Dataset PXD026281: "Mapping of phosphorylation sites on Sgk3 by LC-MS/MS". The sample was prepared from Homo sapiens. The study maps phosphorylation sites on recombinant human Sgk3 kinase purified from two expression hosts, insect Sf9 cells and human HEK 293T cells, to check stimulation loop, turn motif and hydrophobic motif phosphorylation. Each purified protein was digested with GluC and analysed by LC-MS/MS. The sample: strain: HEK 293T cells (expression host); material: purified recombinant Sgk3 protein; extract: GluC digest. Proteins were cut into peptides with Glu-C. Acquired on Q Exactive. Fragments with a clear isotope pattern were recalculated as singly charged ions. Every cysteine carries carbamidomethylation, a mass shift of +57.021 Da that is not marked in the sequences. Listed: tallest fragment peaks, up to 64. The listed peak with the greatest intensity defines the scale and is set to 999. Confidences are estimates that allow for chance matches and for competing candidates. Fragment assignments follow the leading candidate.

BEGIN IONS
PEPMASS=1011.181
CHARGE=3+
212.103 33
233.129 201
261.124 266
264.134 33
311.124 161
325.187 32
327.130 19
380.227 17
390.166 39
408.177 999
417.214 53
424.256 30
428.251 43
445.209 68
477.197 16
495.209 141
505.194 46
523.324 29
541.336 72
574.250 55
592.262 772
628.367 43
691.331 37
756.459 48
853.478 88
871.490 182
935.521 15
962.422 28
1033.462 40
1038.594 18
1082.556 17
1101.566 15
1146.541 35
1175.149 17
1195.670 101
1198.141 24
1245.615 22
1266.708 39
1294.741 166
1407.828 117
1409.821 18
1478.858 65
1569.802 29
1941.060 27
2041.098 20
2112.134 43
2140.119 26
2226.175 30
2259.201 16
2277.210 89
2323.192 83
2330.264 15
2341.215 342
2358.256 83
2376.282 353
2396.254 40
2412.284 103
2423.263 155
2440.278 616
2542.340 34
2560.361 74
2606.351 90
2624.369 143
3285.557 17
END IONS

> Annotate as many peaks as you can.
{"internal-PN": 212.10, "internal-PY-CO": 233.13, "internal-PY": 261.12, "y2": 311.12, "internal-PNI": 325.19, "internal-DPN": 327.13, "y3-H2O": 390.17, "y3": 408.18, "internal-PNIV": 424.26, "b4": 428.25, "internal-PSPY": 445.21, "y4-H2O": 477.20, "y4": 495.21, "b5-H2O": 523.32, "b5": 541.34, "y5-H2O": 574.25, "y5": 592.26, "b6": 628.37, "y6": 691.33, "b7": 756.46, "b8-H2O": 853.48, "b8": 871.49, "b11": 1195.67, "b12": 1294.74, "b13": 1407.83, "b14": 1478.86, "b19": 2041.10, "b20": 2112.13, "b21": 2226.18, "b22-CH4SO": 2277.21, "b22-H2O": 2323.19, "b22": 2341.22, "b23-CH4SO": 2376.28, "a23": 2412.28, "b23-NH3": 2423.26, "b23": 2440.28, "b25-CH4SO": 2560.36, "b25-H2O": 2606.35, "b25": 2624.37}

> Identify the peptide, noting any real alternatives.
  LGEKLSKDPNIVIAKM(ox)DATANDVPSPYE (99%)